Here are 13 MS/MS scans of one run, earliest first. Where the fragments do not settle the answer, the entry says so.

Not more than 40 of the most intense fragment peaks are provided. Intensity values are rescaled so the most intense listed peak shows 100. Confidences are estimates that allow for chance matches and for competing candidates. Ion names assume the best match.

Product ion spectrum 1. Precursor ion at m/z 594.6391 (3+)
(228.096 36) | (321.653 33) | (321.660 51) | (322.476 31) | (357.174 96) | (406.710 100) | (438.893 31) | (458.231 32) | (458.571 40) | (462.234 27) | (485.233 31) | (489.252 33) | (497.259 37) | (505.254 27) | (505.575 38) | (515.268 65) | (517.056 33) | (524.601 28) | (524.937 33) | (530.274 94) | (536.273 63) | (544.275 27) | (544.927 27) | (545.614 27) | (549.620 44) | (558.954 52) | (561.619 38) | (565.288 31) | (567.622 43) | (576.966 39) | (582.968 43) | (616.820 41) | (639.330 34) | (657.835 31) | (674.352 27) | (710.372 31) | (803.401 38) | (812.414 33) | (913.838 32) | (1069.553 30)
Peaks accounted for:
1069.553	y10
639.330	y12(2+)
505.254	b4
321.660	b5(2+)
357.174	b6(2+)
812.414	b7
406.710	b7(2+)
803.401	b14(2+)
Suggested sequence: RNAYHAVYKQSVTSSA
Probability correct: 90%
Calculated mass: 1780.8856 Da
Mass error: +5.5 ppm
Protein match: Nck-associated protein 1 (Nckap1, P28660)
Species: Mus musculus

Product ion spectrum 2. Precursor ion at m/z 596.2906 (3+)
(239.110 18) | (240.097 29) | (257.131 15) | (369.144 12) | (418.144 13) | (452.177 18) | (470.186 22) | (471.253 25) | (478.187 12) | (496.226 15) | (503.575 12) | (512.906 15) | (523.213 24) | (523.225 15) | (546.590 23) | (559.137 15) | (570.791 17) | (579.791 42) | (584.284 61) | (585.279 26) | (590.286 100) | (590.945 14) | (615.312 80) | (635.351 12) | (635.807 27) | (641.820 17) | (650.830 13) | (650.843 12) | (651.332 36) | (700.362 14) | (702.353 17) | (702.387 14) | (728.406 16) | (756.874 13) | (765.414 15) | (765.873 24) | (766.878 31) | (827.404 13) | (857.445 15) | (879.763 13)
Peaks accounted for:
471.253	y4
728.406	y6
857.445	y7
579.791	y10(2+)
615.312	y11(2+)
650.830	y12(2+)
765.873	y14(2+)
570.791	y10-18(2+)
641.820	y12-18(2+)
756.874	y14-18(2+)
239.110	b2-18
240.097	b2-17
369.144	b3-17
470.186	b4-17
590.286	parent-18(3+)
Suggested sequence: QQETAAAETETRTHTL
Probability correct: 90%
Calculated mass: 1785.8493 Da
Mass error: +0.4 ppm
Protein match: Neurosecretory protein VGF (Vgf, Q0VGU4)
Species: Mus musculus

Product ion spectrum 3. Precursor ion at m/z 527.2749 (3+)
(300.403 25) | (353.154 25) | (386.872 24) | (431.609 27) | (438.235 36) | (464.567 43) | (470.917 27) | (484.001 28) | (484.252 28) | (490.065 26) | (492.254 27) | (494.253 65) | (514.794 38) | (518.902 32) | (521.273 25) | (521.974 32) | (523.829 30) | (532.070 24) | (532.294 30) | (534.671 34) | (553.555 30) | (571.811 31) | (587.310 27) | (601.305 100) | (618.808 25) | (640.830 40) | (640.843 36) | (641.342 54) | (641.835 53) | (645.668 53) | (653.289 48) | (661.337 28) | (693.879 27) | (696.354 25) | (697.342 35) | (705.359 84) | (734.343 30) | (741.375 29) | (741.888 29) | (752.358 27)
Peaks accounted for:
438.235	y4
601.305	y5
514.794	y9(2+)
640.830	y11(2+)
705.359	y12(2+)
494.253	y13(3+)
752.358	b7
696.354	y12-18(2+)
734.343	b7-18
521.273	parent-18(3+)
Suggested sequence: VAEHDVTVKYYGKA
Probability correct: 90%
Calculated mass: 1578.8042 Da
Mass error: -0.8 ppm
Protein match: Xaa-Arg dipeptidase (Pm20d2, A3KG59)
Species: Mus musculus

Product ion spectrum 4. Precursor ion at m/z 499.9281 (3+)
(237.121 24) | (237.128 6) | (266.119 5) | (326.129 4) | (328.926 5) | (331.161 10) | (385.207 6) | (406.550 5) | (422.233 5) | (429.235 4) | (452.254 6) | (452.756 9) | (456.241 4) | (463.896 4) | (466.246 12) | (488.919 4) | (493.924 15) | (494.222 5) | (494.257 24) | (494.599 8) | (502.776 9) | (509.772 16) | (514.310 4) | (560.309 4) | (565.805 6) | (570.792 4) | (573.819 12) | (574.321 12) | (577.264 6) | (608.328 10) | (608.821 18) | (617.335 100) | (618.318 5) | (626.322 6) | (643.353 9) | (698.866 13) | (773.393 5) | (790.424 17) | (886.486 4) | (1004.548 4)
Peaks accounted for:
514.310	y4
643.353	y5
790.424	y6
452.254	y7(2+)
509.772	y8(2+)
573.819	y9(2+)
617.335	y10(2+)
698.866	y11(2+)
466.246	y11(3+)
570.792	b9(2+)
626.322	y5-17
773.393	y6-17
886.486	y7-17
608.328	y10-18(2+)
608.821	y10-17(2+)
577.264	b5-18
237.121	a2
493.924	parent-18(3+)
494.257	parent-17(3+)
331.161	internal SKD
494.222	internal YSKD
574.321	y9(2+)+i
Suggested sequence: TYSKDLFERKPN
Probability correct: 99%
Calculated mass: 1496.7623 Da
Mass error: +0.1 ppm
Protein match: Receptor-type tyrosine-protein phosphatase N2 (Ptprn2, P80560)
Species: Mus musculus

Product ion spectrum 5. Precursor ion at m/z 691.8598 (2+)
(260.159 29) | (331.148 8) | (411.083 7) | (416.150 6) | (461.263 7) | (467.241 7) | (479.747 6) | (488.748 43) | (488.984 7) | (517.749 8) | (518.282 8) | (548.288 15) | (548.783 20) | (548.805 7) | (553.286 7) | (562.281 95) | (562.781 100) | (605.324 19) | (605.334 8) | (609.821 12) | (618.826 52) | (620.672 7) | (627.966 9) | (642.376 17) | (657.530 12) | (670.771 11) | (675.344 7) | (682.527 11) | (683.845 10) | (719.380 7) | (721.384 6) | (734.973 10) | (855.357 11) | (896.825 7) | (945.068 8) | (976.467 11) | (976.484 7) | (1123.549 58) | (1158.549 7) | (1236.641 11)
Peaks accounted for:
260.159	y2
976.484	b10
488.748	b10(2+)
1123.549	b11
562.281	b11(2+)
1236.641	b12
618.826	b12(2+)
479.747	b10-18(2+)
609.821	b12-18(2+)
562.781	b11(2+)+i
Suggested sequence: PKPHSEAGTAFIQ
Probability correct: 90%
Calculated mass: 1381.6990 Da
Mass error: +4.4 ppm
Protein match: Pyruvate kinase PKM (Pkm, P52480)
Species: Mus musculus

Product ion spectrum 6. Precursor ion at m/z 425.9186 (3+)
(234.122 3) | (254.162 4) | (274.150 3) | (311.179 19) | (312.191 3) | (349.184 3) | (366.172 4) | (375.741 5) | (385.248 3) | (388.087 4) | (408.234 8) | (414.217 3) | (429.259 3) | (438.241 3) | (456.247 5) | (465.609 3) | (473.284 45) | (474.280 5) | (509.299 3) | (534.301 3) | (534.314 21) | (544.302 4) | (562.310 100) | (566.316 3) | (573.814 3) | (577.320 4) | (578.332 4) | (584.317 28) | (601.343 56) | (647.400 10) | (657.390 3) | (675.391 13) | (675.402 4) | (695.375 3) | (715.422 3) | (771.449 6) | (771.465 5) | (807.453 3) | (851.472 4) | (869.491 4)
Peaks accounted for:
473.284	y4
601.343	y5
771.449	y7
254.162	b2
311.179	b3
408.234	b4
562.310	b6
675.391	b7
584.317	y5-17
851.472	y8-17
544.302	b6-18
657.390	b7-18
534.314	a6
647.400	a7
Suggested sequence: RPGPPGLQGRLQ
Probability correct: 90%
Calculated mass: 1274.7208 Da
Mass error: +10.3 ppm
Protein match: Hypocretin neuropeptide precursor (Hcrt, O55241)
Species: Mus musculus

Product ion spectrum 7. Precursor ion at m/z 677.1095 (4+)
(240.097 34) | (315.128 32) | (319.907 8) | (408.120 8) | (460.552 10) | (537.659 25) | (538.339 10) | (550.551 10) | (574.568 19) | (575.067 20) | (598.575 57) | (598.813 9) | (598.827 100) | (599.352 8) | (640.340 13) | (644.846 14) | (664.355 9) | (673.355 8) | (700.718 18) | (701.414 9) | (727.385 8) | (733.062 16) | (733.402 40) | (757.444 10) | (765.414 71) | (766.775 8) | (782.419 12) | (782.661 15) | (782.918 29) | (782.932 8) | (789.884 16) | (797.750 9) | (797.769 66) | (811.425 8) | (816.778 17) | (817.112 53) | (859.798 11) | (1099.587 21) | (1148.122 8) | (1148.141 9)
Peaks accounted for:
757.444	y12(2+)
537.659	y13(3+)
700.718	y18(3+)
733.062	y19(3+)
765.414	y20(3+)
797.769	y21(3+)
598.575	y21(4+)
816.778	y22(3+)
644.846	y23(4+)
315.128	b3
240.097	b2-18
598.827	y21(4+)+i
733.402	y19(3+)+i
Suggested sequence: [Acetyl]-SQGPPPGESSEPEAKVLHTKRLYR
Probability correct: 90%
Calculated mass: 2704.3933 Da
Mass error: +5.8 ppm
Protein match: Nonsense-mediated mRNA decay factor SMG5 (Smg5, Q6ZPY2)
Species: Mus musculus

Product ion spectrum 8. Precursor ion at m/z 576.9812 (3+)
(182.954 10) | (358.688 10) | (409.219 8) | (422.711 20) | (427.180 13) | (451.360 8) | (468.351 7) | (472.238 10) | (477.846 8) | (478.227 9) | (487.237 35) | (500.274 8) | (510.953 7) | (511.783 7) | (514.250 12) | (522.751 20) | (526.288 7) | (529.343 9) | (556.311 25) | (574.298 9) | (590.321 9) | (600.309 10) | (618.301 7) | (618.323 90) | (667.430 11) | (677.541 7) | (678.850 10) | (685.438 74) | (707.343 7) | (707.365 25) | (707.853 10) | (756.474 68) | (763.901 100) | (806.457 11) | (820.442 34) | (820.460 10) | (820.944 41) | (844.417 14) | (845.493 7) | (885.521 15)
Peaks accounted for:
529.343	y5
685.438	y7
756.474	y8
885.521	y9
556.311	y11(2+)
618.323	b6
844.417	b8
422.711	b8(2+)
487.237	b9(2+)
522.751	b10(2+)
678.850	b13(2+)
707.365	b14(2+)
763.901	b15(2+)
820.442	b16(2+)
820.944	y16-17(2+)
600.309	b6-18
478.227	b9-18(2+)
427.180	internal PEEA
Suggested sequence: ATRTSTPEEAGVRGLLA
Probability correct: 99%
Calculated mass: 1727.9166 Da
Mass error: +3.0 ppm

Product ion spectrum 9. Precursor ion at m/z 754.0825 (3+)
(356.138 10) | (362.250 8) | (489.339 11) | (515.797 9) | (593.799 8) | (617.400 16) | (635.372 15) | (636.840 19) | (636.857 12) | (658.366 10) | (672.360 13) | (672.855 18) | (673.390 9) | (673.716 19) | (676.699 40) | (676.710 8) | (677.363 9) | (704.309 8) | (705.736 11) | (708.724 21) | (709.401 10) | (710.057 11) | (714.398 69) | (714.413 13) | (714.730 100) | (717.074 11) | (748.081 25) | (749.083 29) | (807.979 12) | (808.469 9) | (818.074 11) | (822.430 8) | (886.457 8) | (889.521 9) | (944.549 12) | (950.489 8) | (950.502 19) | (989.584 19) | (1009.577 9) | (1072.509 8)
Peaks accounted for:
489.339	y4
617.400	y5
807.979	y16(2+)
1009.577	y20(2+)
673.390	y20(3+)
636.840	b13(2+)
672.360	b14(2+)
822.430	b17(2+)
886.457	b18(2+)
950.502	b19(2+)
635.372	y12-17(2+)
748.081	parent-18(3+)
Suggested sequence: [Acetyl]-AEMGSKGVTAGKIASNVQKKLT
Probability correct: 90%
Calculated mass: 2259.2257 Da
Mass error: +0.0 ppm
Protein match: Myc box-dependent-interacting protein 1 (Bin1, O08539)
Species: Mus musculus

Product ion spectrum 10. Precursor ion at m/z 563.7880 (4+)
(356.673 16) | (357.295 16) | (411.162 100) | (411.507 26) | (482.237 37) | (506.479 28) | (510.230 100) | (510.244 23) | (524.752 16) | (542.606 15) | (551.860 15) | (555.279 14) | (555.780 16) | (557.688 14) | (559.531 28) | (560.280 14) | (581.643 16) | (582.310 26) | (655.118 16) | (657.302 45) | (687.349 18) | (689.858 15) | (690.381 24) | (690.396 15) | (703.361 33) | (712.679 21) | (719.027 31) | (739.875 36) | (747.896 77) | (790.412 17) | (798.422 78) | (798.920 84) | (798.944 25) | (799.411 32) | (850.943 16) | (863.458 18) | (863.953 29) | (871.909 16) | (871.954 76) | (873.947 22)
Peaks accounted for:
690.381	y11(2+)
747.896	y12(2+)
798.422	y13(2+)
871.954	y14(2+)
581.643	y14(3+)
411.162	b4
510.230	b5
657.302	b6
482.237	a5
559.531	parent-17(4+)
798.920	y13(2+)+i
Suggested sequence: HSDAVFTDNYTRLRKQMAV
Probability correct: 90%
Calculated mass: 2251.1168 Da
Mass error: +2.7 ppm
Protein match: VIP peptides (Vip, P32648)
Species: Mus musculus

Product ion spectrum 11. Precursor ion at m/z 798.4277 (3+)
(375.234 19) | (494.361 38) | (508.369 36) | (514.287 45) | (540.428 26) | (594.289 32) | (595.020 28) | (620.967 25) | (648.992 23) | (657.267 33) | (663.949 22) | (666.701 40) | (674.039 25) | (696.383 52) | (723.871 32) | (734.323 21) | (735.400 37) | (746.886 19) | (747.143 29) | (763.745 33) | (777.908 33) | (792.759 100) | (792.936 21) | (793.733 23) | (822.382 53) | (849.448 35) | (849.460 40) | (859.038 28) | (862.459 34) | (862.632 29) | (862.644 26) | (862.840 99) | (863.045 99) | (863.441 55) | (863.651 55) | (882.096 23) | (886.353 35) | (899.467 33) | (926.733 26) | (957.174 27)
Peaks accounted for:
375.234	y3
696.383	y6
899.467	b9
514.287	b10(2+)
735.400	b14(2+)
849.448	b16(2+)
792.759	parent-17(3+)
Suggested sequence: APSGRMSVLKNLQSLDPSHRIS
Probability correct: 60%

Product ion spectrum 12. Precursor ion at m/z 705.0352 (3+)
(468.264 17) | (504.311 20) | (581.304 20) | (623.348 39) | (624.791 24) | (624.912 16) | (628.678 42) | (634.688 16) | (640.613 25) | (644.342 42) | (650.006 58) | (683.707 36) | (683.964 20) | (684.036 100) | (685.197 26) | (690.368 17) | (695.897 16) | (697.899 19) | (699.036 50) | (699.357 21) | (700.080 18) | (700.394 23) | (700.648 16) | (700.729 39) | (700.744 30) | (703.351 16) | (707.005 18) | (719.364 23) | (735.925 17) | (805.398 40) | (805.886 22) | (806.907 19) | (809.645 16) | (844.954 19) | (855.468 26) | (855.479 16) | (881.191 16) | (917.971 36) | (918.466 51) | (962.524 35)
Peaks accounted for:
504.311	y4
962.524	y16(2+)
624.791	b10(2+)
805.398	b13(2+)
917.971	b15(2+)
699.036	parent-18(3+)
699.357	parent-17(3+)
918.466	b15(2+)+i
Suggested sequence: [Acetyl]-M[Oxidation]NTSFTRKSHTFLPKLF
Probability correct: 90%
Calculated mass: 2112.0826 Da
Mass error: +0.5 ppm
Protein match: 2',3'-cyclic-nucleotide 3'-phosphodiesterase (Cnp, P16330)
Species: Mus musculus

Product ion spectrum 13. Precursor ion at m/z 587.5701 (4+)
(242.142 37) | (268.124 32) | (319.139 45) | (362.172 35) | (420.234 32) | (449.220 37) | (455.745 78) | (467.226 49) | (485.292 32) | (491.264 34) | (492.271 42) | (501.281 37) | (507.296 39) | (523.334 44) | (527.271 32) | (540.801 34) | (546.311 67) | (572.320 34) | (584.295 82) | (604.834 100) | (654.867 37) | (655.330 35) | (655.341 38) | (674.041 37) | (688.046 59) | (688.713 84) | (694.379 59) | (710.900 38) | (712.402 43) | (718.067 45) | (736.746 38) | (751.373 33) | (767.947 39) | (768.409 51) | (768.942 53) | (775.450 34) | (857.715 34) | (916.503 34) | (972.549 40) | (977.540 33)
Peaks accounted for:
655.330	y6
768.409	y7
420.234	y8(2+)
604.834	b11(2+)
Suggested sequence: QRGPRRLSAEGGDKALHKMGPS-[Amidated]
Probability correct: 60%

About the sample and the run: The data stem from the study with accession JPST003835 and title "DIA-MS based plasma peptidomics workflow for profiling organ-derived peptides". The analysed material came from Mus musculus. Recorded for this sample: material: hippocampus; extract: endogenous peptide extract. Protease digestion: not performed. The instrument in this experiment was timsTOF HT.